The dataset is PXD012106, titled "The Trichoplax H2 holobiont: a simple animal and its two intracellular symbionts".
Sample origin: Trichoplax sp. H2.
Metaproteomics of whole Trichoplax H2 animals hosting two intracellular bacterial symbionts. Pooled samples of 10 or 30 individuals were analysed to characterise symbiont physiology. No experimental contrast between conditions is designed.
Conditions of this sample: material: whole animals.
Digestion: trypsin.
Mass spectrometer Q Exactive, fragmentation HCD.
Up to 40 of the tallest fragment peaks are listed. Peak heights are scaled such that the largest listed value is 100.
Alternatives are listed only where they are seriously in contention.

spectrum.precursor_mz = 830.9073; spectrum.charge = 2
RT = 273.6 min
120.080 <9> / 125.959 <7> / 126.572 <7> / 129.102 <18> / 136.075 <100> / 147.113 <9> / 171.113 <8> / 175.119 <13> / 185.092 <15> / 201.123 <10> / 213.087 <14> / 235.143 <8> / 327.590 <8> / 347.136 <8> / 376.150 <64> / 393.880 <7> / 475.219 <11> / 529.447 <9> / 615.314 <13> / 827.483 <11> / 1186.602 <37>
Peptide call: DPYVETELVYAYAK
Estimated confidence: probable
Modifications: none; Molecular formula: C78H113N15O25; Calculated monoisotopic mass: 1659.8032 Da; Precursor mass error: -1.9 ppm; Matched intensity: 76%; Protein: Clathrin heavy chain (TRIADDRAFT_51044, B3SAN9); Order taken from the database: D1-P2, E5-V9, Y10-A13
Annotation:
129.102	y1-H2O
136.075	immonium Y
147.113	y1
185.092	a2
201.123	y2-NH3
213.087	b2
376.150	b3
475.219	b4
615.314	y5
1186.602	y10